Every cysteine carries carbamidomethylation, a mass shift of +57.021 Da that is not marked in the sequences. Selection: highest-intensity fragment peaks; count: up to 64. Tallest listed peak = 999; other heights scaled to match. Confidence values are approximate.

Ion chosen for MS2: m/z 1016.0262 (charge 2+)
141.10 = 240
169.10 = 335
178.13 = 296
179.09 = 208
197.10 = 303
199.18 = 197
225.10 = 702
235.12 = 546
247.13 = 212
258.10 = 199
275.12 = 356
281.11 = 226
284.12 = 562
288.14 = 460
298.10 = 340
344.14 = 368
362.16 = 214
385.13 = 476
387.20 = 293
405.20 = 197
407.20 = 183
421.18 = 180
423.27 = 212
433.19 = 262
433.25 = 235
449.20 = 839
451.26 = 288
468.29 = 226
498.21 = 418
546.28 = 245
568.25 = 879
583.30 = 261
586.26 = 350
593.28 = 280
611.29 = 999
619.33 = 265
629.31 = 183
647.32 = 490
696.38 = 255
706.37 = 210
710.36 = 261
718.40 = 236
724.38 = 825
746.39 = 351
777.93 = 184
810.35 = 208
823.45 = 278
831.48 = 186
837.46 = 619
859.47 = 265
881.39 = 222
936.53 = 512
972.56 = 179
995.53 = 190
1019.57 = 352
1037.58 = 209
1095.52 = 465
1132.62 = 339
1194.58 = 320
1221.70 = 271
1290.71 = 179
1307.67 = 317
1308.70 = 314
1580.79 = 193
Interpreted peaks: 281.11 y2, 449.20 y4, 586.26 y5, 810.35 y7, 881.39 y8, 1095.52 y10, 1194.58 y11, 1307.67 y12, 1580.79 y14, 451.26 b4, 611.29 b5, 724.38 b6, 837.46 b7, 936.53 b8, 1037.58 b9, 1221.70 b11, 568.25 y5-H2O, 433.25 b4-H2O, 593.28 b5-H2O, 706.37 b6-H2O, 1019.57 b9-H2O, 1290.71 b12-H2O, 199.18 a2, 423.27 a4, 583.30 a5, 696.38 a6, 141.10 int. PA-CO, 169.10 int. PA, 197.10 int. SH-CO, 225.10 int. SH, 235.12 int. HP, 247.13 int. HH-CO, 275.12 int. HH, 284.12 int. PAD, 298.10 int. HC, 344.14 int. SHH-H2O, 362.16 int. SHH, 385.13 int. SHC, 387.20 int. CLL, 421.18 int. HPAD, 433.19 int. ASHH, 498.21 int. LSHC
Candidate sequences:
  LLSHCLLVTLASHHPADF (prob. 99%)
Molecular formula: C92H143N25O25S; Monoisotopic mass: 2030.0408 Da; Error: -1.4 ppm; Share of listed intensity explained: 73%; Termini: one end was not made by the enzyme; Residues the ladder does not order: L1-H4, S12-H13, P15-A16, D17-F18

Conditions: enzyme=trypsin. Fragmentation was done with HCD.